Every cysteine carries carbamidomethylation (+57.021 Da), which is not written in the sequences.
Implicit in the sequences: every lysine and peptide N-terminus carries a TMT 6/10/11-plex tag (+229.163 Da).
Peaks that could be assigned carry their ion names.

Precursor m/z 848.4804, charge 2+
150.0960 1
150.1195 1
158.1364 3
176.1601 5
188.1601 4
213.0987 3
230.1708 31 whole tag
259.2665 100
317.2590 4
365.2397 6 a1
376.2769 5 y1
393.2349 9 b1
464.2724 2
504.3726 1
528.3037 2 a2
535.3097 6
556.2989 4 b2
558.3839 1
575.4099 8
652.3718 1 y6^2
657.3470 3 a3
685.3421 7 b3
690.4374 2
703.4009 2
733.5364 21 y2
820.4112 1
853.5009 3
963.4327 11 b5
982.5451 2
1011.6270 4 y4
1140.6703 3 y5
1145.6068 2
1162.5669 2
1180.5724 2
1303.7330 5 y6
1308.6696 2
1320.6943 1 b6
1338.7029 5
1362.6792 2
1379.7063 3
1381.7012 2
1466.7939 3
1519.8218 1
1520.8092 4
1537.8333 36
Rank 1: YYEYDKK
Match probability: 0.99
Mods: only the fixed ones | Molecular formula: C72[13C]12H125N12[15N]3O21 | Theoretical neutral mass: 1694.9488 Da | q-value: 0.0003 | Protein's organism: Bacillus subtilis | Stretches of unproven order: Y4-D5

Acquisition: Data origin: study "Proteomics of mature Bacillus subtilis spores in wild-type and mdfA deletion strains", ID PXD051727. Sample: Bacillus subtilis PY79. Peptides were produced with trypsin as the protease. Tandem mass spectra were obtained on Orbitrap Fusion.